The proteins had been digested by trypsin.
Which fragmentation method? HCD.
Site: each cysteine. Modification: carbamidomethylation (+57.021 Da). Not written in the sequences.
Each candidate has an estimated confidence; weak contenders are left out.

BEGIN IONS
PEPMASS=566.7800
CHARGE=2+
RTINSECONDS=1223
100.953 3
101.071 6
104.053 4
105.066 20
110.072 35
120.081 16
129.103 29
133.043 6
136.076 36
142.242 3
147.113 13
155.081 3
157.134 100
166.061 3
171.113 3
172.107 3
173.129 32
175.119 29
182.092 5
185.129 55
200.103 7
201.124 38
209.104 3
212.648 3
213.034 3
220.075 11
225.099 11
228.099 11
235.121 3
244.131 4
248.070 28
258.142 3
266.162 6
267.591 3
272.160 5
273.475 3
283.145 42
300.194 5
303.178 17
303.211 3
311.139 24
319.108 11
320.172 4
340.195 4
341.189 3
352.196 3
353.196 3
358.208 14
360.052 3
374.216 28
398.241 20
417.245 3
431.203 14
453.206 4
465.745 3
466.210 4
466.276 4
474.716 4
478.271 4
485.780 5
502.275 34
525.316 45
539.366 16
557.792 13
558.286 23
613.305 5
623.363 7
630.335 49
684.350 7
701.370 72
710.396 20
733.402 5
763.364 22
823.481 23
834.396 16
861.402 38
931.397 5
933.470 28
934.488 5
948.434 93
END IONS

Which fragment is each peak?
y1+ 175.119
y2+ 303.178
y3+ 374.216
y4+ 502.275
y5+ 630.335
y6+ 701.370
y7+ 861.402
y7++ 431.203
y8+ 948.434
y8++ 474.716
b2+ 185.129
b3+ 272.160
y5-NH3+ 613.305
y6-NH3+ 684.350
y8-NH3++ 466.210
a2+ 157.134
int AQ-CO 172.107
int LS-CO 173.129
int AQ 200.103
int LS 201.124
int SC-CO 220.075
int SC 248.070
int SCA 319.108
immonium Q 101.071
immonium C(cam) 133.043

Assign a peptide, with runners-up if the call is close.
ALSCAQQAQR
P(correct): 0.99

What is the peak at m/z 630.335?
m/z 630.335: y5+, the last 5 residues (QQAQR), charge 1+.

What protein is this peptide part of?
Tonsoku-like protein (TONSL, Q96HA7), residues 417 to 426.